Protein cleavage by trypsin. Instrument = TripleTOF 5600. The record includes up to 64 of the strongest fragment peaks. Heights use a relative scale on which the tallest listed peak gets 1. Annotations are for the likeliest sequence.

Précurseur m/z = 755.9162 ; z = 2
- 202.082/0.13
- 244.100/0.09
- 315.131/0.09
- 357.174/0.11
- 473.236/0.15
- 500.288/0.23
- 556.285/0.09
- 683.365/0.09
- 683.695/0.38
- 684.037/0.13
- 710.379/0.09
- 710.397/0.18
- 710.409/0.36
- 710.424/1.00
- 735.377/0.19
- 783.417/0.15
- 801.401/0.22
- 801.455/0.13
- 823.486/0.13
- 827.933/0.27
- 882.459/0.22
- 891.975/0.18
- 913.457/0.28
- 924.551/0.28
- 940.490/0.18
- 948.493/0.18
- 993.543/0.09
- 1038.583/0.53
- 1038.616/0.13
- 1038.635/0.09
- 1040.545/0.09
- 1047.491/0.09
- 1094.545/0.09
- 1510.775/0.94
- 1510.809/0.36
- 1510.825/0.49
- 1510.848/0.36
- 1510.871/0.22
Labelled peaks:
500.288 → y(4)
710.424 → y(6) +PL
924.551 → y(8) +TL
1038.583 → y(9) +N
473.236 → b(5)
801.401 → b(8) +NTL
993.543 → b(10)-H2O
1510.825 → parent
Candidate sequences:
1. ASNSINTLPLPVER (confidence 0.90)
PTMs: none | Formula: C65H111N19O22 | Calculated monoisotopic mass: 1509.8151 Da | Share of listed intensity explained: 33% | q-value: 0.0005 | Measured neutral mass: 1509.818 Da | Residues the ladder does not order: A1-I5, T7-L8, P9-L10, P11-R14